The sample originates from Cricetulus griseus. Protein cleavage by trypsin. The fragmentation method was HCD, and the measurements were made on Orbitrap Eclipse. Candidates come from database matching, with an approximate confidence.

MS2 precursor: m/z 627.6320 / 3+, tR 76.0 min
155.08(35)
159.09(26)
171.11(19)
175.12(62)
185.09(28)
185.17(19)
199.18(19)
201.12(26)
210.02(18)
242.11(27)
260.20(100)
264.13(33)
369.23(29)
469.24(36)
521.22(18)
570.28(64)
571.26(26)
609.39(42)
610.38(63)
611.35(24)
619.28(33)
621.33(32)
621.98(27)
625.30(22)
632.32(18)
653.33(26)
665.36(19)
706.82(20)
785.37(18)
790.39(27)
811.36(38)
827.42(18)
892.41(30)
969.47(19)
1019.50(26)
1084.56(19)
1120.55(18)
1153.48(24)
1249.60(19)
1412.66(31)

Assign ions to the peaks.
260.20 y2, 811.36 b15++, 469.24 b6, 155.08 b2, 1412.66 y11, 892.41 y16++, 242.11 b3, 790.39 y6, 1019.50 y8, 653.33 y5, 625.30 y10++, 706.82 y11++, 1249.60 y10, 1120.55 y9, 632.32 b7

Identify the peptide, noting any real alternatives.
PGSAGVYETTQHFMDIK [confident]

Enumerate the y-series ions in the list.
y2, y5, y6, y8, y9, y10, y11 and y16.

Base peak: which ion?
The ion y2 accounts for m/z 260.20: the last 2 residues (IK), charge 1+.